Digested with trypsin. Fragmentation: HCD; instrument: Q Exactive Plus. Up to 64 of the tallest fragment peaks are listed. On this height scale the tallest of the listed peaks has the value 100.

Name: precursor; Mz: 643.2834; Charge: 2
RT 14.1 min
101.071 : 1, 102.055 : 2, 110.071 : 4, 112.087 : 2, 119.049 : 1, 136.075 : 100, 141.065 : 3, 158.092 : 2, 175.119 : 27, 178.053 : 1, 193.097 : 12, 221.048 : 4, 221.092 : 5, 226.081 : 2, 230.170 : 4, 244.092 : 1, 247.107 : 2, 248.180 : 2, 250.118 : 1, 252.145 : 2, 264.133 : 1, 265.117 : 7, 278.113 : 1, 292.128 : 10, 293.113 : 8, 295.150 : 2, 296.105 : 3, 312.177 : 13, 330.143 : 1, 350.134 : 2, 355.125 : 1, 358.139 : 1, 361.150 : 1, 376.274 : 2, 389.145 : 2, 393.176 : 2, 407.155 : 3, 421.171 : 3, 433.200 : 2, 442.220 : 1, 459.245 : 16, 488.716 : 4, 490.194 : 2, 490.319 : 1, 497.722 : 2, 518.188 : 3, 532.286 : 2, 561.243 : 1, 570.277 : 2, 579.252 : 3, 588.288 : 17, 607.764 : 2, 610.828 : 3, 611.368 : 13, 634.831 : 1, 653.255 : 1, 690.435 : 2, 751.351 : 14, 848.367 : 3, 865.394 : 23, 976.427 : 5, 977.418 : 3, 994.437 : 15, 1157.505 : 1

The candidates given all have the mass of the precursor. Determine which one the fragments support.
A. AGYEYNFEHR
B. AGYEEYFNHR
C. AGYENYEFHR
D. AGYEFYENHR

Answer: C

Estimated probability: 0.99
Fragment annotation:
* 101.071 = a2
* 102.055 = Imm-E
* 110.071 = Imm-H
* 112.087 = Imm-R-NH3
* 136.075 = Imm-Y
* 158.092 = y1-NH3
* 175.119 = y1
* 193.097 = int GY-CO
* 221.092 = int GY
* 226.081 = int EN-H2O
* 244.092 = int EN
* 250.118 = int NY-CO
* 264.133 = a3
* 265.117 = int YE-CO
* 278.113 = int NY
* 292.128 = b3
* 293.113 = int YE
* 295.150 = y2-NH3
* 312.177 = y2
* 350.134 = int GYE
* 389.145 = int YEN-H2O
* 393.176 = a4
* 407.155 = int YEN
* 421.171 = b4
* 433.200 = y6^2+
* 442.220 = y3-NH3
* 459.245 = y3
* 488.716 = y7-H2O^2+
* 497.722 = y7^2+
* 518.188 = b5-NH3
* 570.277 = y4-H2O
* 579.252 = y8^2+
* 588.288 = y4
* 607.764 = y9^2+
* 751.351 = y5
* 848.367 = y6-NH3
* 865.394 = y6
* 976.427 = y7-H2O
* 977.418 = y7-NH3
* 994.437 = y7
* 1157.505 = y8